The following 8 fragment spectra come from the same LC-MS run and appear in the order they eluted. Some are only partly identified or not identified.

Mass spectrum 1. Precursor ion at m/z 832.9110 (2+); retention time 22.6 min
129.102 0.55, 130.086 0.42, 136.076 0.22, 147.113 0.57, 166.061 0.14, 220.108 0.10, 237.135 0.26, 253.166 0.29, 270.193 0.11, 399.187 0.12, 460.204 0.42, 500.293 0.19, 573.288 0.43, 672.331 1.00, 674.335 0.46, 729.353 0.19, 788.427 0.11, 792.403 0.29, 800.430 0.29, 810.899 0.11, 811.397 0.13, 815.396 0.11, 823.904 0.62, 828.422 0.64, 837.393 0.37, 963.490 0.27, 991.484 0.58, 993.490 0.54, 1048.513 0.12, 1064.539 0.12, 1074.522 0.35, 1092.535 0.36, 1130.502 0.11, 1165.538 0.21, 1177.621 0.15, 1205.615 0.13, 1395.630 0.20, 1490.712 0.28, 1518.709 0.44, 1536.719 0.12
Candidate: LRTEGDGVYTLN[Ammonia-loss]SEK - 0.70
Precursor neutral mass: 1663.807 Da
Ions assigned:
129.102 0.55 <y1-H2O>, 130.086 0.42 <y1-NH3>, 136.076 0.22 <Imm-Y>, 147.113 0.57 <y1>, 166.061 0.14 <unknown>, 220.108 0.10 <unknown>, 237.135 0.26 <unknown>, 253.166 0.29 <b2-NH3>, 270.193 0.11 <b2>, 399.187 0.12 <TLN[Ammonia-loss]S internal>, 460.204 0.42 <y4>, 500.293 0.19 <unknown>, 573.288 0.43 <y5>, 672.331 1.00 <b6>, 674.335 0.46 <y6>, 729.353 0.19 <b7>, 788.427 0.11 <unknown>, 792.403 0.29 <unknown>, 800.430 0.29 <a8>, 810.899 0.11 <unknown>, 811.397 0.13 <b8-NH3>, 815.396 0.11 <unknown>, 823.904 0.62 <precursor-H2O++>, 828.422 0.64 <b8>, 837.393 0.37 <y7>, 963.490 0.27 <a9>, 991.484 0.58 <b9>, 993.490 0.54 <y9>, 1048.513 0.12 <unknown>, 1064.539 0.12 <a10>, 1074.522 0.35 <b10-H2O>, 1092.535 0.36 <b10>, 1130.502 0.11 <unknown>, 1165.538 0.21 <y11>, 1177.621 0.15 <a11>, 1205.615 0.13 <b11>, 1395.630 0.20 <y13>, 1490.712 0.28 <a14>, 1518.709 0.44 <b14>, 1536.719 0.12 <unknown>

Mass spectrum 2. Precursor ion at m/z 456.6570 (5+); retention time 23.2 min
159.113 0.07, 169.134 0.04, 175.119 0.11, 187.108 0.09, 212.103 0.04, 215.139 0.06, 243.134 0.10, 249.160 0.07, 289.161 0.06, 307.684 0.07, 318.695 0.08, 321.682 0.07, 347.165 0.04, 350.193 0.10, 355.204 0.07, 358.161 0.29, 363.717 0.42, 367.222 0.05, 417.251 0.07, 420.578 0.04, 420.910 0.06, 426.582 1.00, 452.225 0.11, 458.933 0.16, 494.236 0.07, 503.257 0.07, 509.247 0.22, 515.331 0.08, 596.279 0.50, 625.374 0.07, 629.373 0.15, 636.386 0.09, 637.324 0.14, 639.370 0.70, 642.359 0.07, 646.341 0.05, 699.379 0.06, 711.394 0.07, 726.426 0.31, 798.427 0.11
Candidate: KREEVPTLRPAPPPISGGGYR as its M+2 isotope - 0.90
Chemical formula: C101H165N31O29
Monoisotopic mass: 2276.2389 Da
Precursor neutral mass: 2278.249 Da (M+2 peak)
Ions assigned:
159.113 0.07 <unknown>, 169.134 0.04 <unknown>, 175.119 0.11 <y1>, 187.108 0.09 <unknown>, 212.103 0.04 <unknown>, 215.139 0.06 <TL internal>, 243.134 0.10 <unknown>, 249.160 0.07 <unknown>, 289.161 0.06 <unknown>, 307.684 0.07 <unknown>, 318.695 0.08 <unknown>, 321.682 0.07 <b5++>, 347.165 0.04 <unknown>, 350.193 0.10 <unknown>, 355.204 0.07 <unknown>, 358.161 0.29 <EEV internal>, 363.717 0.42 <unknown>, 367.222 0.05 <unknown>, 417.251 0.07 <unknown>, 420.578 0.04 <unknown>, 420.910 0.06 <unknown>, 426.582 1.00 <b11+++>, 452.225 0.11 <y4>, 458.933 0.16 <b12+++>, 494.236 0.07 <unknown>, 503.257 0.07 <unknown>, 509.247 0.22 <y5>, 515.331 0.08 <unknown>, 596.279 0.50 <y6>, 625.374 0.07 <unknown>, 629.373 0.15 <unknown>, 636.386 0.09 <PTLRPA internal>, 637.324 0.14 <unknown>, 639.370 0.70 <b11++>, 642.359 0.07 <b5>, 646.341 0.05 <unknown>, 699.379 0.06 <unknown>, 711.394 0.07 <unknown>, 726.426 0.31 <unknown>, 798.427 0.11 <unknown>

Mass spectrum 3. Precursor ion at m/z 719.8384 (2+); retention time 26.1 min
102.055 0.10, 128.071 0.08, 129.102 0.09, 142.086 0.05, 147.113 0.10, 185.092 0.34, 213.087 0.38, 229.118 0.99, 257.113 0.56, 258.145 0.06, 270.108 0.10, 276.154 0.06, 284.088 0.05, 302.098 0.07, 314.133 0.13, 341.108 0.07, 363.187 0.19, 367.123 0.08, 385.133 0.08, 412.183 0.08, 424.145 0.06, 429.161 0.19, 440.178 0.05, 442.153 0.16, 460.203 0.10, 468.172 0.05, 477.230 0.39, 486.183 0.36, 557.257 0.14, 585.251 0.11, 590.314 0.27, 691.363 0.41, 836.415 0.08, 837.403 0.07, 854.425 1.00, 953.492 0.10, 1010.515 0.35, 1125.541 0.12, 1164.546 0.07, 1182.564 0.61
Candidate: [Delta:H(2)C(2)]-TEGDGVYTLNSEK - 0.85
Monoisotopic mass: 1437.6624 Da
Precursor neutral mass: 1437.662 Da
Ions assigned:
102.055 0.10 <Imm-E>, 128.071 0.08 <b1>, 129.102 0.09 <y1-H2O>, 142.086 0.05 <unknown>, 147.113 0.10 <y1>, 185.092 0.34 <unknown>, 213.087 0.38 <unknown>, 229.118 0.99 <a2>, 257.113 0.56 <b2>, 258.145 0.06 <y2-H2O>, 270.108 0.10 <unknown>, 276.154 0.06 <y2>, 284.088 0.05 <EGD-H2O internal>, 302.098 0.07 <EGD internal>, 314.133 0.13 <b3>, 341.108 0.07 <unknown>, 363.187 0.19 <y3>, 367.123 0.08 <unknown>, 385.133 0.08 <unknown>, 412.183 0.08 <unknown>, 424.145 0.06 <unknown>, 429.161 0.19 <b4>, 440.178 0.05 <unknown>, 442.153 0.16 <unknown>, 460.203 0.10 <y4-NH3>, 468.172 0.05 <b5-H2O>, 477.230 0.39 <y4>, 486.183 0.36 <b5>, 557.257 0.14 <a6>, 585.251 0.11 <b6>, 590.314 0.27 <y5>, 691.363 0.41 <y6>, 836.415 0.08 <y7-H2O>, 837.403 0.07 <y7-NH3>, 854.425 1.00 <y7>, 953.492 0.10 <y8>, 1010.515 0.35 <y9>, 1125.541 0.12 <y10>, 1164.546 0.07 <y11-H2O>, 1182.564 0.61 <y11>

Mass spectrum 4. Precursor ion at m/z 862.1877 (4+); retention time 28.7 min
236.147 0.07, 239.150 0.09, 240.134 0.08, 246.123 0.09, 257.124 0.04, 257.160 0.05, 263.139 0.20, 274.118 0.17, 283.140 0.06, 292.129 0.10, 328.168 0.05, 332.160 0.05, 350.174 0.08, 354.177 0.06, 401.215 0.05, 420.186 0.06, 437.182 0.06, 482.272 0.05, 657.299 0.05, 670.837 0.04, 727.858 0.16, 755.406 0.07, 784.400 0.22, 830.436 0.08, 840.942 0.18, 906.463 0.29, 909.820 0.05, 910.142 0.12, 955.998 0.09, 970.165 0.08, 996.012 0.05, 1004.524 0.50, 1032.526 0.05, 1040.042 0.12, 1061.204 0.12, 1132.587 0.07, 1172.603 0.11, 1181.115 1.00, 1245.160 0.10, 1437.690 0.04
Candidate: YVSWYQQKPGQAPVMIINSNNNRPSGIPER as its M+2 isotope - 0.90
Chemical formula: C152H235N45O45S
Monoisotopic mass: 3442.7204 Da
Precursor neutral mass: 3444.722 Da (M+2 peak)
Ions assigned:
236.147 0.07 <unknown>, 239.150 0.09 <unknown>, 240.134 0.08 <unknown>, 246.123 0.09 <SW-CO internal>, 257.124 0.04 <QQ internal>, 257.160 0.05 <QK internal>, 263.139 0.20 <b2>, 274.118 0.17 <SW internal>, 283.140 0.06 <PGQ internal>, 292.129 0.10 <YQ internal>, 328.168 0.05 <PVM internal>, 332.160 0.05 <b3-H2O>, 350.174 0.08 <b3>, 354.177 0.06 <PGQA internal>, 401.215 0.05 <y3>, 420.186 0.06 <YQQ internal>, 437.182 0.06 <SWY internal>, 482.272 0.05 <QQKP internal>, 657.299 0.05 <unknown>, 670.837 0.04 <y12++>, 727.858 0.16 <y13++>, 755.406 0.07 <y7>, 784.400 0.22 <y14++>, 830.436 0.08 <y23+++>, 840.942 0.18 <y15++>, 906.463 0.29 <y16++>, 909.820 0.05 <unknown>, 910.142 0.12 <unknown>, 955.998 0.09 <y17++>, 970.165 0.08 <y26+++>, 996.012 0.05 <y18-NH3++>, 1004.524 0.50 <y18++>, 1032.526 0.05 <unknown>, 1040.042 0.12 <y19++>, 1061.204 0.12 <y28+++>, 1132.587 0.07 <y21++>, 1172.603 0.11 <y22-NH3++>, 1181.115 1.00 <y22++>, 1245.160 0.10 <y23++>, 1437.690 0.04 <y13-NH3>

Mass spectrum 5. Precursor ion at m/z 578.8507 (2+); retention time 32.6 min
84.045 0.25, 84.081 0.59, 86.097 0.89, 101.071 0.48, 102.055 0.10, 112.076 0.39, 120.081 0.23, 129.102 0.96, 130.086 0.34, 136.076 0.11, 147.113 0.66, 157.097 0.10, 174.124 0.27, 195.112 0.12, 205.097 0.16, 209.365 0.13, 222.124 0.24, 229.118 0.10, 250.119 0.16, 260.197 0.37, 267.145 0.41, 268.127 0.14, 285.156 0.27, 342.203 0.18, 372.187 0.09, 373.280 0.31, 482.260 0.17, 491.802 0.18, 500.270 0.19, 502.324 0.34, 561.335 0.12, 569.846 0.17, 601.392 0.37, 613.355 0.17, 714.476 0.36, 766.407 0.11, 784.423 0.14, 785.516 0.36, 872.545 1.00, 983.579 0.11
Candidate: [Formyl]-KQSALVELLK - 0.90
Chemical formula: C52H93N13O16
Monoisotopic mass: 1155.6863 Da
Precursor neutral mass: 1155.687 Da
Ions assigned:
84.045 0.25 <Imm-E-H2O>, 84.081 0.59 <Imm-K-NH3>, 86.097 0.89 <Imm-L/I>, 101.071 0.48 <Imm-Q>, 102.055 0.10 <Imm-E>, 112.076 0.39 <unknown>, 120.081 0.23 <unknown>, 129.102 0.96 <a1>, 130.086 0.34 <y1-NH3>, 136.076 0.11 <unknown>, 147.113 0.66 <y1>, 157.097 0.10 <b1>, 174.124 0.27 <unknown>, 195.112 0.12 <unknown>, 205.097 0.16 <unknown>, 209.365 0.13 <unknown>, 222.124 0.24 <unknown>, 229.118 0.10 <VE internal>, 250.119 0.16 <unknown>, 260.197 0.37 <y2>, 267.145 0.41 <b2-H2O>, 268.127 0.14 <b2-NH3>, 285.156 0.27 <b2>, 342.203 0.18 <LVE internal>, 372.187 0.09 <b3>, 373.280 0.31 <y3>, 482.260 0.17 <unknown>, 491.802 0.18 <y9-H2O++>, 500.270 0.19 <unknown>, 502.324 0.34 <y4>, 561.335 0.12 <unknown>, 569.846 0.17 <precursor-H2O++>, 601.392 0.37 <y5>, 613.355 0.17 <unknown>, 714.476 0.36 <y6>, 766.407 0.11 <b7-H2O>, 784.423 0.14 <b7>, 785.516 0.36 <y7>, 872.545 1.00 <y8>, 983.579 0.11 <y9-NH3>

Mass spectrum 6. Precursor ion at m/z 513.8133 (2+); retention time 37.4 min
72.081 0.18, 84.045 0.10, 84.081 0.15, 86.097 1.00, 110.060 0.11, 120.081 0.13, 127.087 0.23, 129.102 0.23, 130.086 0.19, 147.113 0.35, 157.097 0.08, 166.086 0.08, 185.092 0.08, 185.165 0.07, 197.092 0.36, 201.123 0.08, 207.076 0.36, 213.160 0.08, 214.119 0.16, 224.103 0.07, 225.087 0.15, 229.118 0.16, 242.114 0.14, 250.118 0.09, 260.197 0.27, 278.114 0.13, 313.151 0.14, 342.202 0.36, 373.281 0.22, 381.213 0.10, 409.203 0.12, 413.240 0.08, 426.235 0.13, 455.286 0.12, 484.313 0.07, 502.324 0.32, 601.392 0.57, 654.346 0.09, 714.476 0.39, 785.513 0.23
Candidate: [Delta:H(2)C(2)]-QSALVELLK - 0.90
Monoisotopic mass: 1025.6121 Da
Precursor neutral mass: 1025.612 Da
Ions assigned:
72.081 0.18 <Imm-V>, 84.045 0.10 <Imm-E-H2O>, 84.081 0.15 <Imm-K-NH3>, 86.097 1.00 <Imm-L/I>, 110.060 0.11 <unknown>, 120.081 0.13 <unknown>, 127.087 0.23 <a1>, 129.102 0.23 <y1-H2O>, 130.086 0.19 <y1-NH3>, 147.113 0.35 <y1>, 157.097 0.08 <unknown>, 166.086 0.08 <unknown>, 185.092 0.08 <unknown>, 185.165 0.07 <LV-CO internal>, 197.092 0.36 <unknown>, 201.123 0.08 <VE-CO internal>, 207.076 0.36 <unknown>, 213.160 0.08 <LV internal>, 214.119 0.16 <a2>, 224.103 0.07 <b2-H2O>, 225.087 0.15 <b2-NH3>, 229.118 0.16 <VE internal>, 242.114 0.14 <b2>, 250.118 0.09 <unknown>, 260.197 0.27 <y2>, 278.114 0.13 <unknown>, 313.151 0.14 <b3>, 342.202 0.36 <LVE internal>, 373.281 0.22 <y3>, 381.213 0.10 <unknown>, 409.203 0.12 <unknown>, 413.240 0.08 <ALVE internal>, 426.235 0.13 <b4>, 455.286 0.12 <LVEL internal>, 484.313 0.07 <y4-H2O>, 502.324 0.32 <y4>, 601.392 0.57 <y5>, 654.346 0.09 <b6>, 714.476 0.39 <y6>, 785.513 0.23 <y7>

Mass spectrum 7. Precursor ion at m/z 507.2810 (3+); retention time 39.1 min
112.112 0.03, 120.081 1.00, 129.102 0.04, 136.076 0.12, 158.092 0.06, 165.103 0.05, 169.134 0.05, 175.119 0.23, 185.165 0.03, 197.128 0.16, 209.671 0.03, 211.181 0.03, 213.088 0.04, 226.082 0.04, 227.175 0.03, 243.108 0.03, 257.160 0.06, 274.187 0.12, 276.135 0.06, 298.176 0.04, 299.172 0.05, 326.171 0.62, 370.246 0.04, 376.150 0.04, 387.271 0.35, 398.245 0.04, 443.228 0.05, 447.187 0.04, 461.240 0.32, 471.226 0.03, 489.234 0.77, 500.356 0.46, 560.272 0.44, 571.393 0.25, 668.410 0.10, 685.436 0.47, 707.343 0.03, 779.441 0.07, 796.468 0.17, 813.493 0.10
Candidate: [Delta:H(2)C(2)]-LGEYAFQNALLVR - 0.90
Monoisotopic mass: 1518.8195 Da
Precursor neutral mass: 1518.821 Da
Ions assigned:
112.112 0.03 <a1>, 120.081 1.00 <Imm-F>, 129.102 0.04 <unknown>, 136.076 0.12 <Imm-Y>, 158.092 0.06 <y1-NH3>, 165.103 0.05 <unknown>, 169.134 0.05 <a2>, 175.119 0.23 <y1>, 185.165 0.03 <unknown>, 197.128 0.16 <b2>, 209.671 0.03 <unknown>, 211.181 0.03 <unknown>, 213.088 0.04 <unknown>, 226.082 0.04 <unknown>, 227.175 0.03 <LL internal>, 243.108 0.03 <QN internal>, 257.160 0.06 <y2-NH3>, 274.187 0.12 <y2>, 276.135 0.06 <FQ internal>, 298.176 0.04 <a3>, 299.172 0.05 <NAL internal>, 326.171 0.62 <b3>, 370.246 0.04 <y3-NH3>, 376.150 0.04 <unknown>, 387.271 0.35 <y3>, 398.245 0.04 <unknown>, 443.228 0.05 <unknown>, 447.187 0.04 <unknown>, 461.240 0.32 <a4>, 471.226 0.03 <b4-H2O>, 489.234 0.77 <b4>, 500.356 0.46 <y4>, 560.272 0.44 <b5>, 571.393 0.25 <y5>, 668.410 0.10 <y6-NH3>, 685.436 0.47 <y6>, 707.343 0.03 <b6>, 779.441 0.07 <unknown>, 796.468 0.17 <y7-NH3>, 813.493 0.10 <y7>

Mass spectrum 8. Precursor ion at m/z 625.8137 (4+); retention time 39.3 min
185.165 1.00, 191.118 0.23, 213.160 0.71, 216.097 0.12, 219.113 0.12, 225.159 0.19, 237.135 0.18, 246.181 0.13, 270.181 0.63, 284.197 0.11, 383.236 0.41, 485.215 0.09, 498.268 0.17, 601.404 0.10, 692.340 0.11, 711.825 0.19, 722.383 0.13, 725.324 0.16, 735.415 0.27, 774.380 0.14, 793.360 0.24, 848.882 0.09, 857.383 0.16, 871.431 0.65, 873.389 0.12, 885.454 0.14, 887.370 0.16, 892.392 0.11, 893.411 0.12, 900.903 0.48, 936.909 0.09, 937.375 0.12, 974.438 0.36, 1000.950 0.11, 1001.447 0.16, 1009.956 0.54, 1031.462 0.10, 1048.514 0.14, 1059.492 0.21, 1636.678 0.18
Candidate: none found
Precursor neutral mass: 2499.226 Da

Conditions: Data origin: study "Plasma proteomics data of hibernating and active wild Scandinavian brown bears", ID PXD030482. Taxon: Ursus arctos arctos. Sample details: material: blood plasma (EDTA); extract: 50K MWCO filter permeate. Protease for the digest: trypsin. These are HCD spectra acquired on Q Exactive HF.